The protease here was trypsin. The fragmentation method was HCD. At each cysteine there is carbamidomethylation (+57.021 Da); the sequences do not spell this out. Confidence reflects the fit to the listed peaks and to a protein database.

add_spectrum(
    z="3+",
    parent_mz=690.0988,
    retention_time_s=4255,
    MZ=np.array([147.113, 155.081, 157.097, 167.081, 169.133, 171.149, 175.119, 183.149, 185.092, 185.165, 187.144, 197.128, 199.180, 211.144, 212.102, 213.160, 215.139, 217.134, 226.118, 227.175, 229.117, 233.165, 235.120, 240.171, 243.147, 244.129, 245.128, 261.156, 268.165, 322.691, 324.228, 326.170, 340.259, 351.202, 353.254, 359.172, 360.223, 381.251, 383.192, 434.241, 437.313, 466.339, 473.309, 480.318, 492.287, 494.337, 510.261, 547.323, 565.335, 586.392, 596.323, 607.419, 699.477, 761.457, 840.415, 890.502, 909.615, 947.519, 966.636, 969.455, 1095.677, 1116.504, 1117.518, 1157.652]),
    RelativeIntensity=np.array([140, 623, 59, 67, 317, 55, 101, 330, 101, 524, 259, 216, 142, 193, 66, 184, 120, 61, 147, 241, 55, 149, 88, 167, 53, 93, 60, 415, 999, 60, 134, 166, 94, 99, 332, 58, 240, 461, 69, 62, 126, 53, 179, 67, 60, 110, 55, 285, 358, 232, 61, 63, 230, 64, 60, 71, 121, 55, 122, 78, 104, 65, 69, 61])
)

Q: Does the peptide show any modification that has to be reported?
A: Modifications to report: none.

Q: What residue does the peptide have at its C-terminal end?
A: Residue: lysine (K).

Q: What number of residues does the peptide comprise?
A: It has 20 residues.

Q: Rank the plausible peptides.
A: IVPGLLPSPVEGPIILIVNK
Est. probability: 0.99

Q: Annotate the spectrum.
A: 147.113 = y1 | 261.156 = y2 | 360.223 = y3 | 473.309 = y4 | 586.392 = y5 | 699.477 = y6 | 909.615 = y8 | 966.636 = y9 | 1095.677 = y10 | 213.160 = b2 | 480.318 = b5 | 243.147 = y2-H2O | 244.129 = y2-NH3 | 185.165 = a2 | 268.165 = int. PGL | 324.228 = int. LLP | 326.170 = int. PVE | 340.259 = int. IIL | 381.251 = int. PGLL | 383.192 = int. PVEG | 437.313 = int. PIIL | 565.335 = int. PGLLPS

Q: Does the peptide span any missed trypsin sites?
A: Zero missed sites.

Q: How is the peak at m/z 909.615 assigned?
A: For m/z 909.615, the assignment is y8: the last 8 residues (PIILIVNK), charge 1+.

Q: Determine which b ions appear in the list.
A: b2 and b5.

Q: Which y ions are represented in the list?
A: y1, y2, y3, y4, y5, y6, y8, y9 and y10.